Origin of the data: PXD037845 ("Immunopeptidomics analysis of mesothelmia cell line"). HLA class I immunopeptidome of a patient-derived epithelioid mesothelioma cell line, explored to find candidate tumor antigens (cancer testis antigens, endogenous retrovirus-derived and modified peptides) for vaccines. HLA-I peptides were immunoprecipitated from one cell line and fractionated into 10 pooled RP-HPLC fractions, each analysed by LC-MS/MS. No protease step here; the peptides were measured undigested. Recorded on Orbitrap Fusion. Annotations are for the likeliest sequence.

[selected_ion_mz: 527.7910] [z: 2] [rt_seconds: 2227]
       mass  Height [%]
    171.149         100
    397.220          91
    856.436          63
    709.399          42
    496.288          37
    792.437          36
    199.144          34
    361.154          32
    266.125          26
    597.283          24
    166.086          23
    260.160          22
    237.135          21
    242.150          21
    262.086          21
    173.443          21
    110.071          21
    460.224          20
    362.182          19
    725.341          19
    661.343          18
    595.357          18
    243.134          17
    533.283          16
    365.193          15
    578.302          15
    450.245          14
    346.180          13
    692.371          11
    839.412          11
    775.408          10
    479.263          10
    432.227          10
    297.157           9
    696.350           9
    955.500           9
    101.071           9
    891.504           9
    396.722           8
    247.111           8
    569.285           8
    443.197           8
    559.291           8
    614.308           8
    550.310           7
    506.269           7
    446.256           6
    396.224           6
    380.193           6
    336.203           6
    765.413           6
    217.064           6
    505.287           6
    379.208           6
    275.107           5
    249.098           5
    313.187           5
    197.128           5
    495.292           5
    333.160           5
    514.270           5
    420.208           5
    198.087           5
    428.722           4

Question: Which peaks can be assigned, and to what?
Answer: 260.160 = y(2), 397.220 = y(3), 496.288 = y(4), 595.357 = y(5), 709.399 = y(6), 856.436 = y(7), 428.722 = y(7)++, 955.500 = y(8), 199.144 = b(2), 346.180 = b(3), 460.224 = b(4), 559.291 = b(5), 242.150 = y(2)-H2O, 243.134 = y(2)-NH3, 379.208 = y(3)-H2O, 380.193 = y(3)-NH3, 479.263 = y(4)-NH3, 692.371 = y(6)-NH3, 792.437 = y(7)-CH4SO, 839.412 = y(7)-NH3, 396.722 = y(7)-CH4SO++, 420.208 = y(7)-NH3++, 891.504 = y(8)-CH4SO, 396.224 = b(4)-CH4SO, 443.197 = b(4)-NH3, 495.292 = b(5)-CH4SO, 171.149 = a(2), 432.227 = a(4), 237.135 = VH internal, 247.111 = VM[+15.9949] internal, 262.086 = M[+15.9949]N internal, 266.125 = HQ internal, 313.187 = NVV internal, 336.203 = VVH internal, 361.154 = VM[+15.9949]N internal, 365.193 = VHQ internal, 450.245 = NVVH internal, 101.071 = immonium Q, 110.071 = immonium H

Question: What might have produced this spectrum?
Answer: {"VVM[+15.9949]NVVHQL": "99%"}

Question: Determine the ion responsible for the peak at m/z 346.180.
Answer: The ion observed at m/z 346.180 is b(3). It represents the first 3 residues (VVM), charge 1+.